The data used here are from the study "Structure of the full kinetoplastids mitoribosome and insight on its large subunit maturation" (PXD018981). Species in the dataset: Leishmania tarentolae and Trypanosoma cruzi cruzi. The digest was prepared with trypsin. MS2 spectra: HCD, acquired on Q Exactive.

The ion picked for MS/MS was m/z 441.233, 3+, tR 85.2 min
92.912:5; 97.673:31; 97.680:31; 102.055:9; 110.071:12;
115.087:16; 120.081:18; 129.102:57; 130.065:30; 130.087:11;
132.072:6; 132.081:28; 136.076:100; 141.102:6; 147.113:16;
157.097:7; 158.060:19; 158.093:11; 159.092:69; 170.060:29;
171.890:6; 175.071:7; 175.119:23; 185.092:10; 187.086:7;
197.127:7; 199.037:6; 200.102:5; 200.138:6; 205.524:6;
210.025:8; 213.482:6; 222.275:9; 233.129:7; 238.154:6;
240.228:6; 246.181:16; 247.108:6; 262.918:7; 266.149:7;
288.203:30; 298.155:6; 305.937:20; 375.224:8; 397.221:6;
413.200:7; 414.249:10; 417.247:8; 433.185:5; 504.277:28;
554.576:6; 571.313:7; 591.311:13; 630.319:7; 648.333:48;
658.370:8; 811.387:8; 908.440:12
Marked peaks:
102.055 → E immonium
136.076 → Y immonium
158.093 → b2++
159.092 → W immonium
175.071 → internal SS
175.119 → y1
197.127 → internal VP
288.203 → y2
298.155 → b2-NH3
397.221 → b3-NH3
414.249 → b3
417.247 → y3
504.277 → y4
591.311 → y5
630.319 → y6-H2O
648.333 → y6
811.387 → y7
908.440 → y8
Proposed peptides:
#1 WKVPYGSSELR [90%]
PTMs: none
Chemical formula: C61H92N16O17
Monoisotopic mass: 1320.6826 Da
Matched intensity: 44%
Cleavages seen: 9 of 10
Protein: Major vault protein-like protein (LtaPh_2102200, A0A640KGN1)
Organism: Leishmania tarentolae
Order not fixed by the main ion series: W1-K2